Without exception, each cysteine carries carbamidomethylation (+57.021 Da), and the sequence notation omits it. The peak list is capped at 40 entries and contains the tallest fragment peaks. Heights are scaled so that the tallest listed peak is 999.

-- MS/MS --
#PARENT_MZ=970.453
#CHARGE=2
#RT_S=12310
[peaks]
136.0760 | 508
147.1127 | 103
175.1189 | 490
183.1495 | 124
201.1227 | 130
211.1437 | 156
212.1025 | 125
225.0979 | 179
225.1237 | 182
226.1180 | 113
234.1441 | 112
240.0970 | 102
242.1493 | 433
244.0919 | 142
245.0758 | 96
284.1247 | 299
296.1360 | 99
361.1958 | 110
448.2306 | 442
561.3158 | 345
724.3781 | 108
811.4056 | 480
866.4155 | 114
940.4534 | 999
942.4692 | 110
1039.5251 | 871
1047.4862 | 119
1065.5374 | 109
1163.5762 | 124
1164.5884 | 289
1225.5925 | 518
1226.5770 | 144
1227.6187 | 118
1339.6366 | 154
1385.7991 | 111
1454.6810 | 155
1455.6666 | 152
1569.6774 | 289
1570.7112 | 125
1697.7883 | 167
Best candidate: LQQDDNWVESYLSWR at M+1 (strong)
Molecular formula: C87H123N23O28; Share of listed intensity explained: 68%; From protein: Motile sperm domain-containing protein 2 (MOSPD2, Q8NHP6); Residues: 40-54; Organism: Homo sapiens; Observed mass: 1938.891 Da (M+1 peak)
Ion assignments: 940.4534 = y_7 | 1039.5251 = y_8 | 1225.5925 = y_9 | 136.0760 = Y immonium | 175.1189 = y_1 | 811.4056 = y_6 | 448.2306 = y_3 | 242.1493 = b_2 | 561.3158 = y_4 | 1569.6774 = y_12 | 225.1237 = b_2-NH3 | 1697.7883 = y_13 | 1454.6810 = y_11 | 1339.6366 = y_10 | 244.0919 = internal QD | 201.1227 = internal LS | 361.1958 = y_2 | 724.3781 = y_5

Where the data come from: The material is from Homo sapiens. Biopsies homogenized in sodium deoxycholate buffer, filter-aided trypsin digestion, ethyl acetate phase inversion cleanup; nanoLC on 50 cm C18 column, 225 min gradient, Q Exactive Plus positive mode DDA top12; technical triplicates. The sample: material: colon mucosa biopsy; clinical group: rheumatoid arthritis, gastrointestinal healthy; method: label-free LC-MS/MS, Q Exactive Plus, positive DDA. Proteins were subjected to digestion with trypsin. Tandem mass spectra were obtained by HCD.